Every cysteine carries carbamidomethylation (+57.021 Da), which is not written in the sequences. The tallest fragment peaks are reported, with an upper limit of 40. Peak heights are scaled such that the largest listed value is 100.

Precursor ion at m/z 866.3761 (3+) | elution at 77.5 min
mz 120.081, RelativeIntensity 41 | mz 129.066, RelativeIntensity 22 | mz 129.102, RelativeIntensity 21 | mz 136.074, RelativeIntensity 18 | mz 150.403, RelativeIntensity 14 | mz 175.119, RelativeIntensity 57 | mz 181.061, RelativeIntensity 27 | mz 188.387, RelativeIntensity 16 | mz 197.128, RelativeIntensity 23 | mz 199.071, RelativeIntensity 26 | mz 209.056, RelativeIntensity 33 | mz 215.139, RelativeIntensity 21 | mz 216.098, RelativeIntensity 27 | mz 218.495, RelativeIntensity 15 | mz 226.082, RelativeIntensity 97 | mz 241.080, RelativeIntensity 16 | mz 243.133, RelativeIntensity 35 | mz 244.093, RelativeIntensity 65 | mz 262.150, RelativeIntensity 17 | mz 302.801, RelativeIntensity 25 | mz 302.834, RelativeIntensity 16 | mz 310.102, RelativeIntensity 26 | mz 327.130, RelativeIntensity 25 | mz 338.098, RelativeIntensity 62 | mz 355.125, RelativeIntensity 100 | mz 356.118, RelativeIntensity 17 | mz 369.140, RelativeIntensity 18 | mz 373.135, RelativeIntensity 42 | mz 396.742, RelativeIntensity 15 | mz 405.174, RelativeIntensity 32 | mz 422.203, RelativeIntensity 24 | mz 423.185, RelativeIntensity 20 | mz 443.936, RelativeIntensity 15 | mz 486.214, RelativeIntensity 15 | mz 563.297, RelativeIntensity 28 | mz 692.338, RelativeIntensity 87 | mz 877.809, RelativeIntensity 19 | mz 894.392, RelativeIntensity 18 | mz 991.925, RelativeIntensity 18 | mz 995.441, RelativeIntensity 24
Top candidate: ENELEEQVMNDRDTSDEMAVSR (prob. 0.90)
PTMs: none | Theoretical neutral mass: 2596.1017 Da | Source protein: Translation initiation factor IF-2 (infB, B4F2B9) | Taxon: Proteus mirabilis | Observed mass: 2596.106 Da | Order not fixed by the main ion series: E1-N2, E6-D13, S15-D16, M18-V20
Assignments: y1 at 175.119 | y2 at 262.150 | y5 at 563.297 | y6 at 692.338 | y8 at 894.392 | y9 at 995.441 | y17^2+ at 991.925 | b2 at 244.093 | b3 at 373.135 | b4 at 486.214 | b2-H2O at 226.082 | b3-H2O at 355.125 | a2 at 216.098 | int. EL-CO at 215.139 | int. EL at 243.133

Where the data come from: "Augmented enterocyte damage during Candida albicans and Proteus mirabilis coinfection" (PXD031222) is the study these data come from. Organisms in this study: Candida albicans and Proteus mirabilis HI4320. Sample conditions: strain: HI4320; medium: KBM cell culture medium; treatment: none (unconditioned medium); time: 5 h. The protease used was trypsin. Measurements were performed with Q Exactive HF as the instrument.